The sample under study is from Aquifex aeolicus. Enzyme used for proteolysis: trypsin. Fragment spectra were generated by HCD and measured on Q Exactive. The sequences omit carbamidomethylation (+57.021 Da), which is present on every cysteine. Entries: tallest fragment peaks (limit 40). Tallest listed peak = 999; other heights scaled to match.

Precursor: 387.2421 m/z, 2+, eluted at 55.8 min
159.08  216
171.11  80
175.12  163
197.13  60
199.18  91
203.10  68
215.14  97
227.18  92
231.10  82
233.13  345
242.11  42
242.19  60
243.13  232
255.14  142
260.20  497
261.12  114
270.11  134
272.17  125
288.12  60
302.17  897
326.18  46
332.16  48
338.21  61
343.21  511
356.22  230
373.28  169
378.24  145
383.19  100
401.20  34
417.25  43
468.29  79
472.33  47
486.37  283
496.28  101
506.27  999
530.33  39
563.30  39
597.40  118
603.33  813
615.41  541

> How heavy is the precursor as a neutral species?
772.470 Da, which is the difference m/z − 1.00728 multiplied by 2.

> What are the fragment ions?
[(260.20, "y(2) +IK"), (373.28, "y(3) +I"), (486.37, "y(4) +L"), (615.41, "y(5) +E"), (159.08, "b(2) +GT"), (288.12, "b(3) +E"), (401.20, "b(4) +L"), (242.19, "y(2)-H2O"), (597.40, "y(5)-H2O"), (270.11, "b(3)-H2O"), (383.19, "b(4)-H2O"), (496.28, "b(5)-H2O"), (378.24, "precursor-H2O^2"), (338.21, "ELI-H2O internal"), (356.22, "ELI internal")]

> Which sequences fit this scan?
GTELIIK (very high)

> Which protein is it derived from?
PhoH-like protein (phoH, O67366), residues 45 to 51.

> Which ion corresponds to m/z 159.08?
The ion b(2) gives the peak at m/z 159.08; it corresponds to the first 2 residues (GT), charge 1+.

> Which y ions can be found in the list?
y2, y3, y4 and y5.